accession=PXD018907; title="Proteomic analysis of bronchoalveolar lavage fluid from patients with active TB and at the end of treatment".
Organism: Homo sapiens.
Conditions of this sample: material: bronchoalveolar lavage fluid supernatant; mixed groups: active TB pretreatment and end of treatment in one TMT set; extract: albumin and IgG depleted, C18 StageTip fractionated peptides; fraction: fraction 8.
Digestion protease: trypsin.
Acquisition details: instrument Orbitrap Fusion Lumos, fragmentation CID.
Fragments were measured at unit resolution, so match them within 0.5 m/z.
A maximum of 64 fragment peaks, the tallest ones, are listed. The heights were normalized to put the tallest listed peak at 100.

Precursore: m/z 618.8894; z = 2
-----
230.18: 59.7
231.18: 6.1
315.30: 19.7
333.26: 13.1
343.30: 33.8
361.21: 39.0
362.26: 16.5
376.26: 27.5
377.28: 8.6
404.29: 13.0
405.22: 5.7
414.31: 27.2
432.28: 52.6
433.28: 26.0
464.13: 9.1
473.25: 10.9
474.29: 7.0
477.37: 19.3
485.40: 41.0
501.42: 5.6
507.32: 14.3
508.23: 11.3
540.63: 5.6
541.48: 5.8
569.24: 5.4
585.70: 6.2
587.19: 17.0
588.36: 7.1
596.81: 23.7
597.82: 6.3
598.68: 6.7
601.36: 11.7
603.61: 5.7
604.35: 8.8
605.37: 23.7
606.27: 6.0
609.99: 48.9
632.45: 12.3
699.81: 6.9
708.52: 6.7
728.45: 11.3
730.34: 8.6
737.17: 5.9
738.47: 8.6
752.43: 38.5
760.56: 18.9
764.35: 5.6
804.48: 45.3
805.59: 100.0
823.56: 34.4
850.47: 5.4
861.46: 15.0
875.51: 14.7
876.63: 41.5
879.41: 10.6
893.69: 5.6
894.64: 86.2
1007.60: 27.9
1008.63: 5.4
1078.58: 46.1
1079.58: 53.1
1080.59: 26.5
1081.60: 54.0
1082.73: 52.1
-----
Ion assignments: 315.30 is a1, 343.30 is b1, 376.26 is y1, 377.28 is y1 13C, 414.31 is b2, 477.37 is y2, 485.40 is b3, 605.37 is y3, 606.27 is y3 13C, 609.99 is parent-H2O^2, 632.45 is b4, 752.43 is y4, 760.56 is b5, 823.56 is y5, 861.46 is b6, 894.64 is y6
Possible identities:
* [TMT6plex]-IAAFQTK[TMT6plex], 99%
Calculated monoisotopic mass: 1235.7644 Da
Precursor mass error: -0.1 ppm
Protein: Protein HEG homolog 1 (HEG1, Q9ULI3)
Taxon: Homo sapiens
Order not shown by the fragments: none